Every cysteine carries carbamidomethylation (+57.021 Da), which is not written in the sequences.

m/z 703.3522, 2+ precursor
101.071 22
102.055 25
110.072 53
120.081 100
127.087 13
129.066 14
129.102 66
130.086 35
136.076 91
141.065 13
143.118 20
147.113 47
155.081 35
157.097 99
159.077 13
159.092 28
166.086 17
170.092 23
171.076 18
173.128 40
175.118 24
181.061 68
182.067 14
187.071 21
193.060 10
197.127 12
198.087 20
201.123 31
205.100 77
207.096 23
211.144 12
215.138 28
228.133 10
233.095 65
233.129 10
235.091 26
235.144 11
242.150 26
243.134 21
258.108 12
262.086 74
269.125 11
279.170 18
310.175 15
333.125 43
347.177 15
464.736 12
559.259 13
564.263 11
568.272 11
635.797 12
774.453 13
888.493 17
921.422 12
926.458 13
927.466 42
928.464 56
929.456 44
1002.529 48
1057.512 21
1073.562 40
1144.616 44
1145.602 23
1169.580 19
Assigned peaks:
y1: 166.086
y2: 279.170
y6: 774.453
y7: 888.493
y8: 1002.529
y9: 1073.562
y10: 1144.616
b2: 262.086
b3: 333.125
b10++: 564.263
b2-CH4SO: 198.087
b3-CH4SO: 269.125
immonium E: 102.055
immonium F: 120.081
Candidates, best first:
1. NM[Oxidation]AANNERPIIF (prob. 0.90)
Elemental formula: C60H96N18O19S
Calculated monoisotopic mass: 1404.6820 Da
Precursor error: +5.6 ppm
Explained intensity: 25%
Bonds covered: 7 of 11
From protein: Malic enzyme (me3, A4QPA0)
Location: 427-438
Peptide ends: one end was not made by the enzyme
Residues whose order the peaks leave open: N1-M2, E7-I10

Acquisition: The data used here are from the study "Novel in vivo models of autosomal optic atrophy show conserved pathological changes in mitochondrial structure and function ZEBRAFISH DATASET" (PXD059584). Source organism: Danio rerio. The proteins were cleaved with trypsin. Data were collected on Q Exactive. Note that fragments of known charge are reported as if singly charged.